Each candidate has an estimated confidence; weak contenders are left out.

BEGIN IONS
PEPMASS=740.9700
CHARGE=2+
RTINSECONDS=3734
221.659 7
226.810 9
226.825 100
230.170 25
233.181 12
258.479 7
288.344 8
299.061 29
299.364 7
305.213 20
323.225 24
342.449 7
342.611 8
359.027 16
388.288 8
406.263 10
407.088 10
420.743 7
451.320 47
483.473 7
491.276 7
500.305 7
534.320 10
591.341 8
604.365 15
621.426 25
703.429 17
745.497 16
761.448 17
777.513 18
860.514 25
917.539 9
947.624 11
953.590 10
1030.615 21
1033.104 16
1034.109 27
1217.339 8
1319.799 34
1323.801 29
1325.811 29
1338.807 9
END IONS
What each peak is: tag ion 305.213, b1+ 406.263, y1+ 451.320, b2+ 534.320, b3+ 591.341, y3+ 621.426, b5+ 761.448, y5+ 777.513, b6+ 860.514, b7+ 917.539, y7+ 947.624, b8+ 1030.615
Plausible peptides:
1. (tmtpro)-TQGLGVGLK(tmtpro), probability 0.99
Modifications: a TMTpro tag on the N-terminus and a TMTpro tag on K9
Theoretical neutral mass: 1479.9270 Da
Intensity explained: 30%
Protein match: Outer membrane protein beta-barrel domain-containing protein (Bd0101, Q6MRH9)
Protein positions: 278-286
Protein's organism: Bdellovibrio bacteriovorus
Measured neutral mass: 1479.925 Da
Stretches of unproven order: none

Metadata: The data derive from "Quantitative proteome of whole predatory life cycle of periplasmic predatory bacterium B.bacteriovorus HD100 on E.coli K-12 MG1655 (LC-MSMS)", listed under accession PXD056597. Species sampled: Bdellovibrio bacteriovorus HD100. Experimental condition: strain: HD100 and K-12 MG1655; material: cell pellet; genotype: wild type; medium: Ca/HEPES buffer. enzyme=trypsin. The mass spectrometer used for acquisition was Orbitrap Fusion Lumos.